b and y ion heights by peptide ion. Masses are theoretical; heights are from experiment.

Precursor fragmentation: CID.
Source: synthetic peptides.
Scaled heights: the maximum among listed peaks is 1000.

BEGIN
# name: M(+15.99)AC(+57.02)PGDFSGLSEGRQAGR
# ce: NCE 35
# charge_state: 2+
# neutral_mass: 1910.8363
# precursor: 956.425
                mass    RelativeIntensity           assignment
            303.1775                    5                  y3+
            379.1104                   34                  b3+
            431.2361                   28                  y4+
            476.1632                    7                  b4+
            487.2623                    4                 y9++
            515.7731                   19                y10++
            533.1847                   10                  b5+
            559.2891                   25                y11++
            587.3372                    7                  y5+
            632.8233                 1000                y12++
            644.3587                  142                  y6+
            648.2116                   94                  b6+
            690.3367                   25                y13++
            741.3110                   12                b14++
            767.3738                  159                y15++
            773.4012                   26                  y7+
            795.2800                    9                  b7+
            805.3403                   35                b15++
            840.8589                   26                b16++
            847.3892                  113                y16++
            860.4333                   31                  y8+
            869.3696                   28                b17++
            882.3121                   58                  b8+
            882.9077                   58                y17++
            939.3335                  148                  b9+
            973.5174                    7                  y9+
           1030.5388                   22                 y10+
           1052.4176                    9                 b10+
           1117.5708                    8                 y11+
           1139.4496                   22                 b11+
           1264.6393                  224                 y12+
           1268.4922                   19                 b12+
           1379.6663                    6                 y13+
           1436.6876                    5                 y14+
           1481.6147                   12                 b14+
           1533.7405                    8                 y15+
           1609.6733                    5                 b15+
           1680.7104                    4                 b16+
           1693.7711                    3                 y16+
           1737.7319                   24                 b17+
           1764.8082                   21                 y17+
END

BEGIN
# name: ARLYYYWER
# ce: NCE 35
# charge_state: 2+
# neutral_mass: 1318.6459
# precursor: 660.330
                mass    RelativeIntensity           assignment
            228.1455                  125                  b2+
            304.1616                   57                  y2+
            327.1557                   16                 y4++
            341.2296                   47                  b3+
            408.6874                    4                 y5++
            490.2191                  192                 y6++
            490.2408                  192                  y3+
            504.2929                  121                  b4+
            508.7531                   23                 b7++
            573.2744                   24                 b8++
            624.8116                  108                 y8++
            653.3042                  254                  y4+
            667.3562                  134                  b5+
            816.3675                  641                  y5+
            830.4196                  555                  b6+
            979.4308                  611                  y6+
           1016.4988                  428                  b7+
           1092.5149                  807                  y7+
           1145.5415                 1000                  b8+
END

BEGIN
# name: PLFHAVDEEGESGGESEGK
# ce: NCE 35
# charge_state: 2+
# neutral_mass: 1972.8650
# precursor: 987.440
                mass    RelativeIntensity           assignment
            333.1768                   85                  y3+
            420.2089                  123                  y4+
            495.2714                  329                  b4+
            519.7482                  185                 b9++
            533.2202                  282                y11++
            548.2589                   34                b10++
            549.2515                  246                  y5+
            566.3085                  726                  b5+
            597.7415                   85                y12++
            606.2729                  197                  y6+
            655.2549                  134                y13++
            656.2962                  201                b12++
            665.3770                  403                  b6+
            684.8069                   20                b13++
            704.7892                   68                y14++
            713.3177                  726                b14++
            740.3077                  134                y15++
            750.3264                  406                  y8+
            777.8390                   51                b15++
            780.4039                  402                  b7+
            821.3550                  251                b16++
            879.3690                  323                  y9+
            882.3714                  832                y17++
            885.8763                  262                b17++
            909.4465                  622                  b8+
            914.3870                  416                b18++
            936.3905                  787                 y10+
            938.9134                   58                y18++
           1038.4891                  587                  b9+
           1065.4331                  477                 y11+
           1095.5105                   81                 b10+
           1194.4757                 1000                 y12+
           1224.5531                  609                 b11+
           1309.5026                  653                 y13+
           1311.5852                  266                 b12+
           1368.6067                   39                 b13+
           1408.5710                  948                 y14+
           1425.6281                  130                 b14+
           1479.6082                  699                 y15+
           1554.6707                  418                 b15+
           1616.6671                  361                 y16+
           1641.7028                   78                 b16+
           1763.7355                   46                 y17+
           1770.7454                  101                 b17+
END